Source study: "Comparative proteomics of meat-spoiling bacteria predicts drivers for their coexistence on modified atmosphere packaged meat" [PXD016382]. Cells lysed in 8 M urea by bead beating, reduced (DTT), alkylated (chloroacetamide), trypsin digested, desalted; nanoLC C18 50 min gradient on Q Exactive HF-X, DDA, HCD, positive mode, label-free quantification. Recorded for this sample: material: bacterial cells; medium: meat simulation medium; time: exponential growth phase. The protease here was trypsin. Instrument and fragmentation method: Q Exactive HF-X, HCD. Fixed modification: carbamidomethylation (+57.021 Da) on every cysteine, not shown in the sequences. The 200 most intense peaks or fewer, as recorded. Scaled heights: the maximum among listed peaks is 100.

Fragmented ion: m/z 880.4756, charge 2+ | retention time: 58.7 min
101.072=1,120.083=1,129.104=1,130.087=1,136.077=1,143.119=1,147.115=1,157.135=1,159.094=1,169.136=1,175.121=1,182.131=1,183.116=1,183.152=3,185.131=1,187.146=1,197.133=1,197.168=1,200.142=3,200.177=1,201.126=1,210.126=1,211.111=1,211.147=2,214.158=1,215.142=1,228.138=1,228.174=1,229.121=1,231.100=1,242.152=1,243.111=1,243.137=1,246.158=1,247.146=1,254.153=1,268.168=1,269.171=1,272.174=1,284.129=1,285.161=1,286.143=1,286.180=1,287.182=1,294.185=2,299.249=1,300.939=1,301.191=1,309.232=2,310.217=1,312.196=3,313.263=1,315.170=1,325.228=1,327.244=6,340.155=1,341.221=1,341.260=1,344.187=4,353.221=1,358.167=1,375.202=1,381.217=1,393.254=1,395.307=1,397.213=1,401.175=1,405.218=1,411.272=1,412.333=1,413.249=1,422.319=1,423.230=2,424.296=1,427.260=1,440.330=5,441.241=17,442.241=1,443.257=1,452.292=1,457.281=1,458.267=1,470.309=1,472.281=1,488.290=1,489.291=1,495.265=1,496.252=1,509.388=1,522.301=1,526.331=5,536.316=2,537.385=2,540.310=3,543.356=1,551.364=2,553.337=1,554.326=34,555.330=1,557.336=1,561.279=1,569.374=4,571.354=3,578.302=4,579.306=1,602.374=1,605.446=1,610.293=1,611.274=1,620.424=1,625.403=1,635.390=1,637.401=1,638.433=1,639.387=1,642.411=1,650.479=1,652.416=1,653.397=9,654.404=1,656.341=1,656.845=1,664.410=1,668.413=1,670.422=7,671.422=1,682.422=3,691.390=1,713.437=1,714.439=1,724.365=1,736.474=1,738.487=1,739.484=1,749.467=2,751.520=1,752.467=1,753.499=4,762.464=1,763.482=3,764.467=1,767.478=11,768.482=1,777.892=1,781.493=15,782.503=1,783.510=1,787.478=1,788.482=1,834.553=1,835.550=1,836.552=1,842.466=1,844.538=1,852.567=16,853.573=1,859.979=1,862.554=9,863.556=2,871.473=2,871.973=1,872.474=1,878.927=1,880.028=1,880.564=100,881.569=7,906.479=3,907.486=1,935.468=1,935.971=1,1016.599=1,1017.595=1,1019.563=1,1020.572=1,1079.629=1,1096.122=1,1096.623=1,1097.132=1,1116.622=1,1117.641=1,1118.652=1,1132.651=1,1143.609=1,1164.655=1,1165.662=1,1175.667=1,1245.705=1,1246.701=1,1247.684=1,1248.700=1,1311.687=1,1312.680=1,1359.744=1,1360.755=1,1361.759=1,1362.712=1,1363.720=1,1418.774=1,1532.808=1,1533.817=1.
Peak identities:
- 147.12: y1 +K
- 578.30: y5
- 691.39: y6 +L
- 906.48: y8 +SQ
- 1019.56: y9 +I
- 1132.65: y10 +L
- 1247.68: y11 +D
- 1362.71: y12 +D
- 1532.81: y14 +GL
- 228.14: b2 +QV
- 285.16: b3 +G
- 129.10: y1-H2O
- 130.09: y1-NH3
- 561.28: y5-NH3
- 210.13: b2-H2O
- 211.11: b2-NH3
- 381.22: b4-NH3
- 495.27: b5-H2O
- 496.25: b5-NH3
- 610.29: b6-H2O
- 611.27: b6-NH3
- 724.37: b7-NH3
- 1164.66: b11-H2O
- 101.07: a1
- 200.14: a2
- 871.47: precursor-H2O++
- 136.08: immonium Y
- 579.31: y5 M+1
- 871.97: precursor-H2O++ M+1
- 872.47: precursor-H2O++ M+2
- 907.49: y8 M+1
- 1020.57: y9 M+1
- 1165.66: b11-H2O M+1
- 1363.72: y12 M+1
- 1533.82: y14 M+1
Leading candidate: QVGLDDLISQLPNGYK (0.90)
Mods: none; Calculated monoisotopic mass: 1758.9152 Da; Precursor error: +12.2 ppm; Share of listed intensity explained: 9%; Bonds covered: 10 of 15; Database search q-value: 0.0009; Observed mass: 1758.937 Da; Order taken from the database: Q1-V2, S9-Q10, P12-Y15